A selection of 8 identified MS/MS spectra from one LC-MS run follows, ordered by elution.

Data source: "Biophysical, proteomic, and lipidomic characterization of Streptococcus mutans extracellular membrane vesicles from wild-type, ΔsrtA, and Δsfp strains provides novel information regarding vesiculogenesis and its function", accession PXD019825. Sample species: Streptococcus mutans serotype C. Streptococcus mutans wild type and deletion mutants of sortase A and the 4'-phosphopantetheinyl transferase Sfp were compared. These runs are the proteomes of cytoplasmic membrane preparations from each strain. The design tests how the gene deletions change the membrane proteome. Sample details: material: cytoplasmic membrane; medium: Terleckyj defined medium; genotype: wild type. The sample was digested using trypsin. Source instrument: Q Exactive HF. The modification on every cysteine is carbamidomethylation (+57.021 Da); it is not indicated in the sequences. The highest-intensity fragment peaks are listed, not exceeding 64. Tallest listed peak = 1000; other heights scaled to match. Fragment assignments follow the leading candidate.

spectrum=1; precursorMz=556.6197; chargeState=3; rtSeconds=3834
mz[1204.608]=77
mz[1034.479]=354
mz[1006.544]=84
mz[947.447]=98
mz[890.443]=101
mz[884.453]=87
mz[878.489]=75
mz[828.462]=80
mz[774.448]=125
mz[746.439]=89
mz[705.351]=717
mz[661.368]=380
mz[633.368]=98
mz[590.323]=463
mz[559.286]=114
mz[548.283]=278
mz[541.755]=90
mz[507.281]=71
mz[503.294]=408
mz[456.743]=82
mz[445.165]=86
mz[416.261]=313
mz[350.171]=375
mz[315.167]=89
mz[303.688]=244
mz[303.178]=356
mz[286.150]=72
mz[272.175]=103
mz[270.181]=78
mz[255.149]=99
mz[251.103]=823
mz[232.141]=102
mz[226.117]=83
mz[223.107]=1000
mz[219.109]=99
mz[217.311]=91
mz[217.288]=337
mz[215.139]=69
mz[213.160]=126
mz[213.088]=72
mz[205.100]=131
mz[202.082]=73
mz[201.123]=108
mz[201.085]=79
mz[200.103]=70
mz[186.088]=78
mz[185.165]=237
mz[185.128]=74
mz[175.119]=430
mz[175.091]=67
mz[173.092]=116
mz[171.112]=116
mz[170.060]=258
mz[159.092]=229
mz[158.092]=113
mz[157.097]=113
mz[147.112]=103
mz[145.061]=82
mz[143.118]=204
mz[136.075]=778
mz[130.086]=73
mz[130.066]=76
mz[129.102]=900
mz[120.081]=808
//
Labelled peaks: 175.119 (y1 +R), 232.141 (y2 +G), 303.178 (y3 +A), 416.261 (y4 +L), 503.294 (y5 +S), 590.323 (y6 +S), 705.351 (y7 +D), 890.443 (y9 +GQ), 947.447 (y10 +G), 1034.479 (y11 +S), 1204.608 (y13 +GI), 251.103 (b2 +SY), 350.171 (b3 +V), 633.368 (b6 +LGI), 158.092 (y1-NH3), 286.150 (y3-NH3), 223.107 (a2), 143.118 (int. LG-CO), 145.061 (int. SG), 171.112 (int. LG), 185.128 (int. LA), 185.165 (int. VL-CO), 186.088 (int. GQ), 201.123 (int. IS), 202.082 (int. SGG), 213.160 (int. VL), 270.181 (int. VLG), 315.167 (int. GISG), 136.075 (imm(Y))
Likeliest peptide: SYVLGISGGQDSSLAGR via the M+1 peak 0.99

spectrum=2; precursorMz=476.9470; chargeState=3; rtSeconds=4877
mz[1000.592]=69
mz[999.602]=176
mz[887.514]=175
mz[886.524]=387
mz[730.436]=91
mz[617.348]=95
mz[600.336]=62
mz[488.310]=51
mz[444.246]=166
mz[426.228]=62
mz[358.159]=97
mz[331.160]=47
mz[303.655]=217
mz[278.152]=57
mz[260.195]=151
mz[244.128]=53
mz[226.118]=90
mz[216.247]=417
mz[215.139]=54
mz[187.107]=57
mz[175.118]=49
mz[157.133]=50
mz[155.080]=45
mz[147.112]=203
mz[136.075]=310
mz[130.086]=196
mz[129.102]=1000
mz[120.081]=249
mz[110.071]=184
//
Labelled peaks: 147.112 (y1 +K), 260.195 (y2 +L), 488.310 (y4 +N(deam)L), 617.348 (y5 +E), 730.436 (y6 +I), 886.524 (y8 +GV), 999.602 (y9 +I), 187.107 (b2 +VS), 600.336 (b6), 129.102 (y1-H2O), 130.086 (y1-NH3), 331.160 (int. SDK), 358.159 (int. IEN(deam)), 444.246 (int. SDKI)
Likeliest peptide: VSDKIGVIEN(deam)LLK 0.95

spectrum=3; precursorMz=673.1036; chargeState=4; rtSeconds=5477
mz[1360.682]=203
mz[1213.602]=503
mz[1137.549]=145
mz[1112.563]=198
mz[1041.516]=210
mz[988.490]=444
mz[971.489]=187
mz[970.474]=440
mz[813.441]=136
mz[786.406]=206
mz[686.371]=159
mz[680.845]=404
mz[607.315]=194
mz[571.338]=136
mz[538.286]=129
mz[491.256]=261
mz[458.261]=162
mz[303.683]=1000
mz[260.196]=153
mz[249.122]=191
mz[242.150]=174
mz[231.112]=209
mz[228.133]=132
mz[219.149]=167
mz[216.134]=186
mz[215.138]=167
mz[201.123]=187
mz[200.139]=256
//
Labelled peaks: 260.196 (y2 +IK), 538.286 (y4 +DY), 813.441 (y6 +FK), 1041.516 (y8 +NN), 1112.563 (y9 +A), 1213.602 (y10 +T), 607.315 (y10^2+), 1360.682 (y11 +F), 680.845 (y11^2+), 216.134 (b2 +SK), 458.261 (b4 +EL), 571.338 (b5 +L), 686.371 (b6 +D), 988.490 (b9 +SQS), 970.474 (b9-H2O), 200.139 (int. QV-CO), 201.123 (int. SI), 228.133 (int. QV), 231.112 (int. FT-H2O), 242.150 (int. IQ), 249.122 (int. FT)
Likeliest peptide: SKELLDSQSIQVFTANNFKDYIK via the M+1 peak 0.98

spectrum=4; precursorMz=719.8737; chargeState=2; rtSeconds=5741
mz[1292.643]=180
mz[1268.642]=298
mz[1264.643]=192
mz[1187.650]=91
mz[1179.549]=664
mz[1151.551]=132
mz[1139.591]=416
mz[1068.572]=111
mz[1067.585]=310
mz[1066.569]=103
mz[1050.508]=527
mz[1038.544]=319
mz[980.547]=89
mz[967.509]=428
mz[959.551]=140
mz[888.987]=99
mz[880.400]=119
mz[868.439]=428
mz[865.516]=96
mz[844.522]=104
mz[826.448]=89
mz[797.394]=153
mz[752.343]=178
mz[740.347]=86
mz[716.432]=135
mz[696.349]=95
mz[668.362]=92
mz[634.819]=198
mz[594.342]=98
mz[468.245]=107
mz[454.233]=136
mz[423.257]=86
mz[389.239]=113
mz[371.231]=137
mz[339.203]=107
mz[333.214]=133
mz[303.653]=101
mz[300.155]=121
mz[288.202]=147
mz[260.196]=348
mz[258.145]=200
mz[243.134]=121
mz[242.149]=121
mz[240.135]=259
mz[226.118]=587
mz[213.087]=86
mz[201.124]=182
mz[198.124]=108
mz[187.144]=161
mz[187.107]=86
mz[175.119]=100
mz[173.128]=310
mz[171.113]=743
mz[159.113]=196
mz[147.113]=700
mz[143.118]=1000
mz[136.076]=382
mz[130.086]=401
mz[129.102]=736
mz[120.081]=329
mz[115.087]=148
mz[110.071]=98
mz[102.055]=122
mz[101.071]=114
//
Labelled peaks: 147.113 (y1 +K), 260.196 (y2 +L), 389.239 (y3 +E), 696.349 (y6 +AVD(na)), 797.394 (y7 +T), 868.439 (y8 +A), 967.509 (y9 +V), 1038.544 (y10 +A), 1139.591 (y11 +T), 1268.642 (y12 +E), 634.819 (y12^2+), 171.113 (b2 +GI), 300.155 (b3 +E), 1050.508 (b11), 1179.549 (b12 +E), 1292.643 (b13 +L), 129.102 (y1-H2O), 130.086 (y1-NH3), 371.231 (y3-H2O), 454.233 (b5-H2O), 143.118 (a2), 1151.551 (a12), 1264.643 (a13), 242.149 (int. AVA), 243.134 (int. IE), 102.055 (imm(E))
Likeliest peptide: GIETAVATAVDELK plus a sodium ion in place of a proton (+21.982 Da), site not determined 0.90

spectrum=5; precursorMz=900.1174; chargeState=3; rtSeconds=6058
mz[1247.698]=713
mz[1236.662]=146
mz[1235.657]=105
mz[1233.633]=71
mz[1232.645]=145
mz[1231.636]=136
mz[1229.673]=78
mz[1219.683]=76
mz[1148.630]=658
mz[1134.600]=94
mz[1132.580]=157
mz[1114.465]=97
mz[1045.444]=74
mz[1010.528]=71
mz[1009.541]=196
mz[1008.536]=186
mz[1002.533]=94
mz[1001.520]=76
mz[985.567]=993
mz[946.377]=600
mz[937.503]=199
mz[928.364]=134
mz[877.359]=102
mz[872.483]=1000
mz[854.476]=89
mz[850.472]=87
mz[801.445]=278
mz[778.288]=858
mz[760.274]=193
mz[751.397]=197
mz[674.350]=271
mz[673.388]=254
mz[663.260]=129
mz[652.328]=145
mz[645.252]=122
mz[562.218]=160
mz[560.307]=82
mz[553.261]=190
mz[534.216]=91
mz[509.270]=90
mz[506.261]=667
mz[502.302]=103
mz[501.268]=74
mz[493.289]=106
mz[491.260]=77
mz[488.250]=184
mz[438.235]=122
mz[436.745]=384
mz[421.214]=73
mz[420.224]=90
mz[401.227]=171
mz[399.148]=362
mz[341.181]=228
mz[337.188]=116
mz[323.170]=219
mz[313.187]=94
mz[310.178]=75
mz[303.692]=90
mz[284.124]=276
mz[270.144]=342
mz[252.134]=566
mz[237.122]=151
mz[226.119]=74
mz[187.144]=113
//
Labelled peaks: 237.122 (y2 +AF), 506.261 (y5 +PAT), 674.350 (y7 +PA), 560.307 (b6), 673.388 (b7 +I), 801.445 (b8 +Q), 401.227 (b8^2+), 872.483 (b9 +A), 436.745 (b9^2+), 985.567 (b10 +I), 493.289 (b10^2+), 1148.630 (b11 +Y), 1247.698 (b12 +V), 488.250 (y5-H2O), 854.476 (b9-H2O), 252.134 (int. PAT-H2O), 270.144 (int. PAT), 284.124 (int. PAD), 313.187 (int. IQA), 337.188 (int. PAPA), 341.181 (int. APAT), 399.148 (int. PADD), 438.235 (int. PAPAT), 509.270 (int. PAPATA), 562.218 (int. PADDY), 663.260 (int. PADDYT)
Likeliest peptide: KGSVTSIQAIYVPADDYTDPAPATAF 0.90

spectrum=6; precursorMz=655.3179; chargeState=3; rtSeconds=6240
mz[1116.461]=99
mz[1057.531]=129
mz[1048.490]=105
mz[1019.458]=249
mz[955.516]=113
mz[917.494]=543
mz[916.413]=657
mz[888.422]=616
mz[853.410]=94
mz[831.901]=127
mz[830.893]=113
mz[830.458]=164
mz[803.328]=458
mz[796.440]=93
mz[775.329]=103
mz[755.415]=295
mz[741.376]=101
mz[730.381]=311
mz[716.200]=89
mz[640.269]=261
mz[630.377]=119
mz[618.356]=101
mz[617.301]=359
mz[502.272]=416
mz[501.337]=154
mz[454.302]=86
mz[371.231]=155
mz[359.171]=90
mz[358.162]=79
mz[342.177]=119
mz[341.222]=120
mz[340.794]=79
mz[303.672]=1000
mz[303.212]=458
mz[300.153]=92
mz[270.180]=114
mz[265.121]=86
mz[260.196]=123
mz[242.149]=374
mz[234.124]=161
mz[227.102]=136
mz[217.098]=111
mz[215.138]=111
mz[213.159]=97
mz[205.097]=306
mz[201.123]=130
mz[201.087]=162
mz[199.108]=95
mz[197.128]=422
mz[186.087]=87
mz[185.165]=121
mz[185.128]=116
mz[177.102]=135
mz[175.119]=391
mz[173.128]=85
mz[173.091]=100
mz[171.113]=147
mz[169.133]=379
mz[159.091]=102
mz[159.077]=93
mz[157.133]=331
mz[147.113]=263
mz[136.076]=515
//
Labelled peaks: 147.113 (y1 +K), 260.196 (y2 +I), 501.337 (y4 +LQ), 630.377 (y5 +E), 830.458 (y7 +AE), 917.494 (y8 +S), 830.893 (y14^2+), 205.097 (b2 +FG), 640.269 (b6), 803.328 (b7 +Y), 916.413 (b8 +L), 371.231 (y3-NH3), 1116.461 (b10-H2O), 177.102 (a2), 888.422 (a8), 342.177 (int. GVNA), 136.076 (imm(Y))
Likeliest peptide: FGVNAEYLMSAEELQIK with a sodium ion in place of a proton (+21.982 Da); the site is not settled 0.90

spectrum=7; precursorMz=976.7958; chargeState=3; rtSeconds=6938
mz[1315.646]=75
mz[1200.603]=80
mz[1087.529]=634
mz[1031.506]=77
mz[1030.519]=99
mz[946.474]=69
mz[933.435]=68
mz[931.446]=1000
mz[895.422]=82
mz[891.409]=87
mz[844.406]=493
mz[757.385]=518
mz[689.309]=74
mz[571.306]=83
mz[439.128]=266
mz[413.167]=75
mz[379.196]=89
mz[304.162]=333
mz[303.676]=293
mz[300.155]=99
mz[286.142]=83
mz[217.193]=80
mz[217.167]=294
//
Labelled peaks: 304.162 (y2 +ER), 757.385 (y6), 379.196 (y6^2+), 844.406 (y7 +S), 931.446 (y8 +S), 1030.519 (y9 +V), 1087.529 (y10 +G), 1315.646 (y12 +DL), 300.155 (b3 +LAD), 891.409 (b8), 439.128 (int. CYD)
Likeliest peptide: LADEGIYEIDGICYDLGVSSPQLDER via the M+1 peak 0.90

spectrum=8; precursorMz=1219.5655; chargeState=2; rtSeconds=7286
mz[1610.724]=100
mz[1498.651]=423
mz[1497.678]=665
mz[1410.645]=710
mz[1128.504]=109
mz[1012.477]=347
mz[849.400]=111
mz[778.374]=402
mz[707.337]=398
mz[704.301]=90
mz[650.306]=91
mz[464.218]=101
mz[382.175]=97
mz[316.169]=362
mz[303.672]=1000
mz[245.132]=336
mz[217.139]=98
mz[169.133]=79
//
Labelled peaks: 464.218 (y4), 650.306 (y6 +SV), 707.337 (y7 +G), 778.374 (y8 +A), 849.400 (y9 +A), 1012.477 (y10 +Y), 1410.645 (y13 +PWD), 1497.678 (y14 +S), 1610.724 (y15 +I), 245.132 (b2 +LM), 316.169 (b3 +A), 217.139 (a2), 382.175 (int. AYF), 704.301 (int. PWDYAA)
Likeliest peptide: LMAYFSNISPWDYAAGSVMGEK via the M+1 peak 0.98